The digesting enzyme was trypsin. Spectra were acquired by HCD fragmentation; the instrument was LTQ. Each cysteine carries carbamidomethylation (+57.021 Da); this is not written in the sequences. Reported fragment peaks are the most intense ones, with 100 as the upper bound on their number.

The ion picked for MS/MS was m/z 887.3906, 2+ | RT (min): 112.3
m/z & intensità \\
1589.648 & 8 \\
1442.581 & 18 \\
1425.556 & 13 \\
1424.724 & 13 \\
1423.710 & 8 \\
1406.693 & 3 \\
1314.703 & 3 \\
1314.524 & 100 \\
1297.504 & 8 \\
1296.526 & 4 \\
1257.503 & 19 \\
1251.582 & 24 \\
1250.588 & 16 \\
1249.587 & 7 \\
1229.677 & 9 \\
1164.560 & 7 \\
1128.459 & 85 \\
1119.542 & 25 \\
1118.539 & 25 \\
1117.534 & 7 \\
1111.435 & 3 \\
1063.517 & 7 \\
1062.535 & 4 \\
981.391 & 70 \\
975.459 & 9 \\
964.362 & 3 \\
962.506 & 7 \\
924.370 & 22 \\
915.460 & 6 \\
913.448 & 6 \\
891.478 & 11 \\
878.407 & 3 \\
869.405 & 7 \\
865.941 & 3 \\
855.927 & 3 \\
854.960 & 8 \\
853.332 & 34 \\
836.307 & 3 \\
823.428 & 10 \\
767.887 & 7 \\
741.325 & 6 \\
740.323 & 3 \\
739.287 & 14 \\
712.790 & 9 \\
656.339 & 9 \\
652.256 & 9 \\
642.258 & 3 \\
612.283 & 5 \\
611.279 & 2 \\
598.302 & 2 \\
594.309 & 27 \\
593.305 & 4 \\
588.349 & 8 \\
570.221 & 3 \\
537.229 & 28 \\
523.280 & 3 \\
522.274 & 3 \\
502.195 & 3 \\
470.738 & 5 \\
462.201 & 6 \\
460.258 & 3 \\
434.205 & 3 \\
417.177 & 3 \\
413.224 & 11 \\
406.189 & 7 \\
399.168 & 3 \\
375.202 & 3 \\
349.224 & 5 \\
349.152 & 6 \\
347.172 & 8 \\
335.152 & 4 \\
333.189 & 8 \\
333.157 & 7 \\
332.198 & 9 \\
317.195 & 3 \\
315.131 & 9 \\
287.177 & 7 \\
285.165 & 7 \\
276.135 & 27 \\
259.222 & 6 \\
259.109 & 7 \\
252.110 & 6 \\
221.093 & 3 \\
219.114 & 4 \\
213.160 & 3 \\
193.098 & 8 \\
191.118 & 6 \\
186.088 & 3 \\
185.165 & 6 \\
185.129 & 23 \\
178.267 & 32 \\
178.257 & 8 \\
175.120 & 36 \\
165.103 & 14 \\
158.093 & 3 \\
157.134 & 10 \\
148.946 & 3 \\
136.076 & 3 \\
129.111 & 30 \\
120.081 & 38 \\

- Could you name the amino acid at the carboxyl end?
  R, arginine.

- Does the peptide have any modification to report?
  None to report.

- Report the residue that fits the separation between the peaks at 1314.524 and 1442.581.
  Measured gap 128.057 versus residue mass 128.059: a match to glutamine (Q).

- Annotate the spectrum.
  175.120	y1+ +R
335.152	y2+ +C
406.189	y3+ +A
537.229	y4+ +M
652.256	y5+ +D
739.287	y6+ +S
853.332	y7+ +N
924.370	y8+ +A
981.391	y9+ +G
1128.459	y10+ +F
1257.503	y11+ +E
1314.524	y12+ +G
1442.581	y13+ +Q
1589.648	y14+ +F
185.129	b2+ +IA
332.198	b3+ +F
460.258	b4+ +Q
158.093	y1-NH3+
836.307	y7-NH3+
964.362	y9-NH3+
1111.435	y10-NH3+
1296.526	y12-H2O+
1297.504	y12-NH3+
1425.556	y13-NH3+
712.790	y13-H2O++
157.134	a2+
186.088	internal QG
191.118	internal AF-CO
219.114	internal AF
276.135	internal FQ
315.131	internal QGE
333.157	internal FQG
347.172	internal AFQ
462.201	internal FQGE
120.081	Imm-F

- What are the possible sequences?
  IAFQGEFGANSDMACR 0.99

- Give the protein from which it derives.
  prephenate dehydratase (pheA, Q2KDY0), residues 8 to 23.

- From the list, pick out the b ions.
  b2, b3 and b4.